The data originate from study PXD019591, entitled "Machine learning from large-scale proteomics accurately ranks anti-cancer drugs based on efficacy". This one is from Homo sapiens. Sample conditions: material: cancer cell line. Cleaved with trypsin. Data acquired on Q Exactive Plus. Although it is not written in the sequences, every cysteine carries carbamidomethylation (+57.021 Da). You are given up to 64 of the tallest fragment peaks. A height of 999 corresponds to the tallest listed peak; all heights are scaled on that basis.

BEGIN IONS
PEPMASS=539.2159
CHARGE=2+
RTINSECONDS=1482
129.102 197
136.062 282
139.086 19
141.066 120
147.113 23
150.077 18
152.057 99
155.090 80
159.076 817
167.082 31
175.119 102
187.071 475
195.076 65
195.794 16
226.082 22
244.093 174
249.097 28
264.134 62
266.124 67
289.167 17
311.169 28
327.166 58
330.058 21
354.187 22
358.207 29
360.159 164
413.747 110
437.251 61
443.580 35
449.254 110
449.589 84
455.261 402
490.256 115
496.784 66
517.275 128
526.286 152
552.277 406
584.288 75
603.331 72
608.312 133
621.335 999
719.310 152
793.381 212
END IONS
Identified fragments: 147.11 (y1 +K); 358.21 (y3 +PN); 455.26 (y4 +P); 719.31 (y6 +PS(ph)); 360.16 (y6²⁺); 187.07 (b2 +DA); 244.09 (b3 +G); 129.10 (y1-H2O); 437.25 (y4-H2O); 621.34 (y6-H3PO4); 311.17 (y6-H3PO4²⁺); 793.38 (y8-H3PO4); 226.08 (b3-H2O); 159.08 (a2)
Top hit: DAGDPS(ph)PPNK (prob. 99%)
Modifications: phosphorylation on S6
Molecular formula: C41H65N12O20P
Monoisotopic mass: 1076.4176 Da
Precursor error: -0.3 ppm
Explained intensity: 59%
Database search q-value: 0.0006
From protein: WW domain-containing adapter protein with coiled-coil (WAC, Q9BTA9)
Location: 48-57
Measured neutral mass: 1076.417 Da